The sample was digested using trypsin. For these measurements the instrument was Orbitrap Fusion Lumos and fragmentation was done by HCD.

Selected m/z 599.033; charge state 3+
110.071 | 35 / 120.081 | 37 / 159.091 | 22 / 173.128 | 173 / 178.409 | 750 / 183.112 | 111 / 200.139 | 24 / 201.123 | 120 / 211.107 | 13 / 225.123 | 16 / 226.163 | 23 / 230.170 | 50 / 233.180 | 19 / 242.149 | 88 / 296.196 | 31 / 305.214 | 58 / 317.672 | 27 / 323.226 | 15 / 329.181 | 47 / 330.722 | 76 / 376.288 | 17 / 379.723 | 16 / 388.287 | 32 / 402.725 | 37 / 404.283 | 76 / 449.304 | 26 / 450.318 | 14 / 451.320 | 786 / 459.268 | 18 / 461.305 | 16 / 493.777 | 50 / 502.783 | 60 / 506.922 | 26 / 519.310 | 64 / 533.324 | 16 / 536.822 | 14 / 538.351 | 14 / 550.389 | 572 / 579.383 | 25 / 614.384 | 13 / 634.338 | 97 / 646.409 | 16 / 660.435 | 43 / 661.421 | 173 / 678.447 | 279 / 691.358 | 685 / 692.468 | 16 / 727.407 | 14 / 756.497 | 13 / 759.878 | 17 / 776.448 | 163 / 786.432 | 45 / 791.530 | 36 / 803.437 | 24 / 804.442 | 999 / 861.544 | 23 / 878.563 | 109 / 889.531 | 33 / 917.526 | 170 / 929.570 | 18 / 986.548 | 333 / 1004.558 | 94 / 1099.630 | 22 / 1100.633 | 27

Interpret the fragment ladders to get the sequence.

Neutral mass 1794.077 Da (precursor m/z 599.033, 3+).

y series | from C-terminus | start H2O + H+ (19.018):
y1 451.320: +432.302 = K(+304.21)
y2 550.389: +99.069 = V
y3 678.447: +128.058 = Q
y4 791.530: +113.083 = L/I
y5 878.563: +87.033 = S
Whole peptide (MH+) minus the last y ion: 916.52 = a gap, left open

b series from the N-terminal end, starting value H+ (1.007):
b1 404.283: +403.276 = V with the terminal +304.21
b2 519.310: +115.027 = D
b3 634.338: +115.028 = D
b4 691.358: +57.020 = G
b5 804.442: +113.084 = L/I
b6 917.526: +113.084 = L/I
b7 1004.558: +87.032 = S

Result: [+304.2071]-VDDGLISLQVK[+304.2071], 1794.075 Da (calculated). The masses do not tell L from I, so that choice is not read from the ladders.

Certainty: 99%
Annotated peaks: 451.32 [y1 +K[+304.2071]], 226.16 [y1^2+], 550.39 [y2 +V], 678.45 [y3 +Q], 791.53 [y4 +L], 878.56 [y5 +S], 404.28 [b1 +[+304.2071]-V], 519.31 [b2 +D], 634.34 [b3 +D], 691.36 [b4 +G], 804.44 [b5 +L], 917.53 [b6 +I], 1004.56 [b7 +S], 660.44 [y3-H2O], 661.42 [y3-NH3], 861.54 [y5-NH3], 786.43 [b5-H2O], 986.55 [b7-H2O], 1099.63 [b8-H2O], 376.29 [a1], 776.45 [a5], 889.53 [a6], 173.13 [int(IS-CO)], 183.11 [int(IS-H2O)], 201.12 [int(IS)], 242.15 [int(LQ)], 329.18 [int(SLQ)], 305.21 [whole tag], 1100.63 [b8-H2O 13C]